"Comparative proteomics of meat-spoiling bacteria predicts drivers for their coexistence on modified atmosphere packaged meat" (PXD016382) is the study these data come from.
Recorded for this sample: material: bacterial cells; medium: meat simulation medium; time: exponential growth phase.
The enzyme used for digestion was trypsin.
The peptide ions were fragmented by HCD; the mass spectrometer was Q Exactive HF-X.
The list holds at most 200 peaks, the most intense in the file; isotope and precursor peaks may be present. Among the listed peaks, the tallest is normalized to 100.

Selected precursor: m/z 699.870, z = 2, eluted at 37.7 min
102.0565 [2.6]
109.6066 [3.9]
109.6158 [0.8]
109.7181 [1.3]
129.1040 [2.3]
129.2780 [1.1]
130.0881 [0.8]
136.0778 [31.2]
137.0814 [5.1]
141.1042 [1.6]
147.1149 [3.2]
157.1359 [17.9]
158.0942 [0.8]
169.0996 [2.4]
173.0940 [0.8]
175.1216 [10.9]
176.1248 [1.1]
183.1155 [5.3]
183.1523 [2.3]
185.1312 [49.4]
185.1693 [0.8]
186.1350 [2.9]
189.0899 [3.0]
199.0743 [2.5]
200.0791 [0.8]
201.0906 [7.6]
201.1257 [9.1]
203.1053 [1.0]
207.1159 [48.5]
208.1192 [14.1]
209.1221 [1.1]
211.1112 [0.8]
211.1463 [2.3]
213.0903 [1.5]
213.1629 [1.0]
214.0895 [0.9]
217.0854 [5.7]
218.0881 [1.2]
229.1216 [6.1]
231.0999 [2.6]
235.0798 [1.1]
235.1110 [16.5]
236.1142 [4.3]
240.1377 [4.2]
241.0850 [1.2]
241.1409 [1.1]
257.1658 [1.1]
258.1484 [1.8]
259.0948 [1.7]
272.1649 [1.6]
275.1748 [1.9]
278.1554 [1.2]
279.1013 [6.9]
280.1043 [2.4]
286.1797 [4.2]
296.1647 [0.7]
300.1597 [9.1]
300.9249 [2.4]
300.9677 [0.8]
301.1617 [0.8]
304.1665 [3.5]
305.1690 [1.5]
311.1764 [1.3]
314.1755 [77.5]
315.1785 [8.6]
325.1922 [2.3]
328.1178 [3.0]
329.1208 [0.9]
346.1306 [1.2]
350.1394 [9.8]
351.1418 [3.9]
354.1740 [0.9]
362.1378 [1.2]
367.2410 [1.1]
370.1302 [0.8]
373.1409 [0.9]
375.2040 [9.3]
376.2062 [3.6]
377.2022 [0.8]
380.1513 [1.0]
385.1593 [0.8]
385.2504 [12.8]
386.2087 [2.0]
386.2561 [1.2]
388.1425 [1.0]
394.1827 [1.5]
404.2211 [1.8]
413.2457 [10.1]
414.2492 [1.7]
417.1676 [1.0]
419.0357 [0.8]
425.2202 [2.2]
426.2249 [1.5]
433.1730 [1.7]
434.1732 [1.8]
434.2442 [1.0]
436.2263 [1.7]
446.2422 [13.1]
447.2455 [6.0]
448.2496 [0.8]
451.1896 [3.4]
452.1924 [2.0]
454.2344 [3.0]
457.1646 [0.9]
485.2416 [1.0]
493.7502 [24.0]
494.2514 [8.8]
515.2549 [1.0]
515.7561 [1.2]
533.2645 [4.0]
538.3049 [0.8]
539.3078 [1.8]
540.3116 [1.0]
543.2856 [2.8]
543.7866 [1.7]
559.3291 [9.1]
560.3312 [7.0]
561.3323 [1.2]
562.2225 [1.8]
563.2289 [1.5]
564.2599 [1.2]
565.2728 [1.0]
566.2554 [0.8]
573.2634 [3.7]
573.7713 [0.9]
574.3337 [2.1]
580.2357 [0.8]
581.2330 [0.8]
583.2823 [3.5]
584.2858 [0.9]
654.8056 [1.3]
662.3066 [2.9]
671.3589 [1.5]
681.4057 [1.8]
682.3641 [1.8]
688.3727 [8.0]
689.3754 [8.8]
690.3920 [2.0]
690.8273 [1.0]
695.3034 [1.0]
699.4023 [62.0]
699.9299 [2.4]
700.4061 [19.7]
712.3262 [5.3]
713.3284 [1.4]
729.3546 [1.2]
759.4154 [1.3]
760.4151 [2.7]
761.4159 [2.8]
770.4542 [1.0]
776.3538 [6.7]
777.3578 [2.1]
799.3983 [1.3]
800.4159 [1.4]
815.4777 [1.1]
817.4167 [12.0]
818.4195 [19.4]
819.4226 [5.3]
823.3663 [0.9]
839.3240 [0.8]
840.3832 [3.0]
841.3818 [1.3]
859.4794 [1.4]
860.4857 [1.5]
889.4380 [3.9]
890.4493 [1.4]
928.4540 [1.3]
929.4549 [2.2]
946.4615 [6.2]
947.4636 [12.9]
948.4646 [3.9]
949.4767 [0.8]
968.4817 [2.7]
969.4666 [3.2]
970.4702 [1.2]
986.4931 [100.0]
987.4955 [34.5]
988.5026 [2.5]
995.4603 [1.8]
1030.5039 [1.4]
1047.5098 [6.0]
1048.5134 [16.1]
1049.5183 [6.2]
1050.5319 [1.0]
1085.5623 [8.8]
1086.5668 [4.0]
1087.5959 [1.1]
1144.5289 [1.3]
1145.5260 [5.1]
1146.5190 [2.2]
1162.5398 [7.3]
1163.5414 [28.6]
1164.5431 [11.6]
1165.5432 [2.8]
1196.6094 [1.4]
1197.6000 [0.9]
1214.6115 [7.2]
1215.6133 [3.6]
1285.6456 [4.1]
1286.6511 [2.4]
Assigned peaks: 147.11: y(1) +K, 275.17: y(2) +Q, 404.22: y(3) +E, 533.26: y(4) +E, 662.31: y(5) +E, 776.35: y(6) +N, 889.44: y(7) +L, 986.49: y(8) +P, 493.75: y(8)(2+), 1085.56: y(9) +V, 543.29: y(9)(2+), 1214.61: y(10) +E, 1285.65: y(11) +A, 185.13: b(2) +IA, 314.18: b(3) +E, 413.25: b(4) +V, 129.10: y(1)-H2O, 130.09: y(1)-NH3, 257.17: y(2)-H2O, 258.15: y(2)-NH3, 386.21: y(3)-H2O, 515.25: y(4)-H2O, 968.48: y(8)-H2O, 969.47: y(8)-NH3, 485.24: y(8)-NH3(2+), 296.16: b(3)-H2O, 157.14: a(2), 286.18: a(3), 385.25: a(4), 173.09: internal AE-CO, 183.15: internal PL-CO, 201.09: internal AE, 201.13: internal EV-CO, 211.11: internal EV-H2O, 211.15: internal PL, 229.12: internal EV, 231.10: internal EE-CO, 241.09: internal EE-H2O, 259.09: internal EE, 300.16: internal AEV, 325.19: internal PLN, 370.13: internal EEE-H2O, 373.14: internal NEE, 388.14: internal EEE, 454.23: internal PLNE, 583.28: internal PLNEE, 712.33: internal PLNEEE, 102.06: imm E, 186.14: b(2)+i, 301.16: internal AEV+i, 315.18: b(3)+i, 386.26: a(4)+i, 414.25: b(4)+i, 494.25: y(8)(2+)+i, 543.79: y(9)(2+)+i, 584.29: internal PLNEE+i, 713.33: internal PLNEEE+i, 777.36: y(6)+i, 890.45: y(7)+i, 970.47: y(8)-NH3+i, 987.50: y(8)+i, 988.50: y(8)+2i, 1086.57: y(9)+i, 1215.61: y(10)+i, 1286.65: y(11)+i
Interpretation: IAEVPLNEEEQK, high
Modifications: none | Formula: C60H99N15O23 | Theoretical neutral mass: 1397.7038 Da | Matched intensity: 46% | Bonds covered: 11 of 11 | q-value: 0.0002 | Protein: L-lactate dehydrogenase (ldh, A0A2X0QQL6) | Position in protein: 286-297 | Species: Brochothrix thermosphacta | Residues the ladder does not order: none
Probably co-isolated: AYDTEEELAAER [z=2] - 175.12: y(1), 235.11: b(2), 304.17: y(2), 350.14: b(3), 375.20: y(3), 446.24: y(4), 451.19: b(4), 559.33: y(5), 580.24: b(5), 688.37: y(6), 817.42: y(7), 946.46: y(8), 1047.51: y(9), 1162.54: y(10)